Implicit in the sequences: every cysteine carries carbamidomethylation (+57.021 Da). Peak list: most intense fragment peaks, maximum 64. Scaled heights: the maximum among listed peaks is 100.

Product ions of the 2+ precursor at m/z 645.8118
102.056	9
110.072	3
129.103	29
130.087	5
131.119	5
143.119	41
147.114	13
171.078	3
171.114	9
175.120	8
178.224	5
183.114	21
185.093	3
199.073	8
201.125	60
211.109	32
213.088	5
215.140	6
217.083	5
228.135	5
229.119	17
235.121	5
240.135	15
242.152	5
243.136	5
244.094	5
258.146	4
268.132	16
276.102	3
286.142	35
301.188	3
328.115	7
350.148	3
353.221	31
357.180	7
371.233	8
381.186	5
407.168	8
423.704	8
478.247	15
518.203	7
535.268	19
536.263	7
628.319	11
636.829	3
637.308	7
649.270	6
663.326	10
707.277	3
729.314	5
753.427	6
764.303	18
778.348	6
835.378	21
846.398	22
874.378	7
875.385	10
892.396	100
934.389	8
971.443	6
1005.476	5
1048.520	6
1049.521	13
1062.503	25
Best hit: EVGIGGDQGPHD(-18.01)K [85%]
Elemental formula: C54H83N17O20
Backbone bonds with an ion: 10 of 12
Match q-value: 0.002
Neutral mass: 1289.609 Da
Stretches of unproven order: E1-V2, H11-D12
Peaks accounted for: 147.114 (y1), 381.186 (y3), 478.247 (y4), 535.268 (y5), 663.326 (y6), 778.348 (y7), 835.378 (y8), 892.396 (y9), 1005.476 (y10), 1062.503 (y11), 229.119 (b2), 286.142 (b3), 129.103 (y1-H2O), 130.087 (y1-NH3), 874.378 (y9-H2O), 875.385 (y9-NH3), 211.109 (b2-H2O), 268.132 (b3-H2O), 102.056 (a1), 201.125 (a2), 258.146 (a3), 637.308 (precursor-NH3 2+), 143.119 (int GI-CO), 171.114 (int GI), 228.135 (int GIG), 235.121 (int PH), 244.094 (int DQ), 110.072 (imm(H)), 536.263 (y5 isotope)

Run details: Sample details: run type: standard; material: synthetic tryptic peptide pool. Mass spectrometer Orbitrap Fusion ETD, fragmentation HCD. The sample consists of synthetic peptides.